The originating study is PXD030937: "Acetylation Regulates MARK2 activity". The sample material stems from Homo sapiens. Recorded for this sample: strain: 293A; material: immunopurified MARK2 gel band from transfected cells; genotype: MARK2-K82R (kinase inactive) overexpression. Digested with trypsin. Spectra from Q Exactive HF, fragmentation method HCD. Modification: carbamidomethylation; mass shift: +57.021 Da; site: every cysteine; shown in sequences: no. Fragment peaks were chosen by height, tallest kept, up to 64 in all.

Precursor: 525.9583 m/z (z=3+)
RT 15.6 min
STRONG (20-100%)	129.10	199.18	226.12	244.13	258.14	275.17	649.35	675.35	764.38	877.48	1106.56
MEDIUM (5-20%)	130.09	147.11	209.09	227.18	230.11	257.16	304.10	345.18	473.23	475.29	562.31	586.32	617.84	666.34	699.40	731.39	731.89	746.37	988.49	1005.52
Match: IIDKTQLN(deam)SSSLQK
Reliability: 0.99
Alternative assignments: none
Modifications: deamidation on N8; Monoisotopic mass: 1574.8516 Da; Mass error: +1.0 ppm; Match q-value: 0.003; Protein: Serine/threonine-protein kinase MARK2 (MARK2, Q7KZI7); Position in protein: 83-96; Order not fixed by the main ion series: S11-L12
Identified fragments: y1 +K 147.11 | y2 +Q 275.17 | y4 +SL 475.29 | y5 +S 562.31 | y6 +S 649.35 | y7 +N(deam) 764.38 | y9 +QL 1005.52 | y10 +T 1106.56 | y11(2+) +K 617.84 | y12(2+) +D 675.35 | y13(2+) +I 731.89 | b2 +II 227.18 | b6 699.40 | y1-18 129.10 | y1-17 130.09 | y2-18 257.16 | y2-17 258.14 | y7-18 746.37 | y9-17 988.49 | y12-18(2+) 666.34 | a2 199.18 | int(TQ) 230.11 | int(DK) 244.13 | int(DKT) 345.18 | int(DKTQ) 473.23